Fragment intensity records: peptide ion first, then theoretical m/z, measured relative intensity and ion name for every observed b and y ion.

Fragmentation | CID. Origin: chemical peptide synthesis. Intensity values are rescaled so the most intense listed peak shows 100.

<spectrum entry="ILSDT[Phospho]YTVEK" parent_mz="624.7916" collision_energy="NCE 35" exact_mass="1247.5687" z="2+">
<masses>227.175 276.155 314.207 375.224 410.678 429.234 468.192 476.271 511.708 568.250 610.248 639.335 820.349 874.359 935.376 973.428 1022.408 1102.470 1135.492</masses>
<heights>22 6 2 5 2 6 3 9 15 20 4 8 7 3 7 2 100 5 4</heights>
<assignment>"b2" "y2" "b3" "y3" "y6^2" "b4" "y7^2" "y4" "y8^2" "y9^2" "b5" "y5" "y6" "b7" "y7" "b8" "y8" "b9" "y9"</assignment>
</spectrum>

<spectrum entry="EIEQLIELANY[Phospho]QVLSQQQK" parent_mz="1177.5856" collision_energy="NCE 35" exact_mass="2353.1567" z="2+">
<masses>403.230 500.235 531.289 601.284 613.319 618.321 693.824 726.403 731.405 814.888 830.473 855.446 871.430 927.972 958.532 968.530 992.001 1039.567 1056.522 1113.064 1153.610 1201.561 1315.604 1386.641 1396.640 1499.725 1524.698 1623.767 1628.768 1736.851 1741.852 1823.883 1854.936 1951.941</masses>
<heights>11 2 13 6 15 100 1 18 58 1 32 21 4 5 40 32 6 50 9 19 18 31 64 94 30 49 13 44 36 72 16 8 4 7</heights>
<assignment>"y3" "b4" "y4" "y9^2" "b5" "y5" "y11^2" "b6" "y6" "y13^2" "y7" "b7" "y14^2" "y15^2" "y8" "b8" "y16^2" "b9" "y17^2" "y18^2" "b10" "y9" "y10" "y11" "b11" "y12" "b12" "b13" "y13" "b14" "y14" "b15" "y15" "b16"</assignment>
</spectrum>

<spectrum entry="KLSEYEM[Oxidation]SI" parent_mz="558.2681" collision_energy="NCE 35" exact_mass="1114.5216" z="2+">
<masses>219.134 229.634 242.186 311.166 329.218 366.169 375.687 449.205 458.261 492.721 495.212 621.324 658.275 750.367 787.318 874.350 897.402 984.434 987.434</masses>
<heights>47 6 14 5 12 30 5 23 52 69 31 53 44 53 11 22 100 75 3</heights>
<assignment>"y2" "b4^2" "b2" "b5^2" "b3" "y3" "b6^2" "b7^2" "b4" "b8^2" "y4" "b5" "y5" "b6" "y6" "y7" "b7" "b8" "y8"</assignment>
</spectrum>

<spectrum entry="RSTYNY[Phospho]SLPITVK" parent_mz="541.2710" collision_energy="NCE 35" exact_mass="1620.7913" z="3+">
<masses>244.140 279.186 311.651 335.729 345.188 347.229 379.245 433.166 460.313 476.682 500.759 508.251 533.224 557.366 622.294 638.292 639.312 670.450 688.816 689.836 733.352 738.350 757.482 865.324 952.356 1065.440</masses>
<heights>2 14 1 2 1 3 3 37 3 11 6 9 27 100 4 2 4 7 3 2 2 2 16 3 7 6</heights>
<assignment>"b2" "y5^2" "b5^2" "y6^2" "b3" "y3" "y7^2" "b6^2" "y4" "b7^2" "y8^2" "b4" "b8^2" "y5" "b5" "b10^2" "y10^2" "y6" "b11^2" "y11^2" "y12^2" "b12^2" "y7" "b6" "b7" "b8"</assignment>
</spectrum>